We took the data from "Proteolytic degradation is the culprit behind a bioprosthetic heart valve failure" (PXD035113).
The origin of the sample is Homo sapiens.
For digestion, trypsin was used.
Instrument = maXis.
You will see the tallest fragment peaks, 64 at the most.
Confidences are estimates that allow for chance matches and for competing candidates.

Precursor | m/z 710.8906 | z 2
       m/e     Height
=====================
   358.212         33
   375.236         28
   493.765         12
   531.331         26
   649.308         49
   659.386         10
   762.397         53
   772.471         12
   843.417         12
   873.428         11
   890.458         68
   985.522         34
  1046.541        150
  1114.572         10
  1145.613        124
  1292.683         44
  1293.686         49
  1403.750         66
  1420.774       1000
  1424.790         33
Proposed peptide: KFVGVQLC[Carbamidomethyl]NSLR [99%]
Elemental formula: C62H105N19O17S
Monoisotopic mass: 1419.7657 Da
Bonds covered: 7 of 11
Protein's organism: Homo sapiens
Ions assigned:
649.308,y5
762.397,y6
890.458,y7
1145.613,y10
1292.683,y11
375.236,b3
531.331,b5
659.386,b6
772.471,b7
1046.541,b9
873.428,y7-17
358.212,b3-17
1420.774,p
1293.686,y11 13C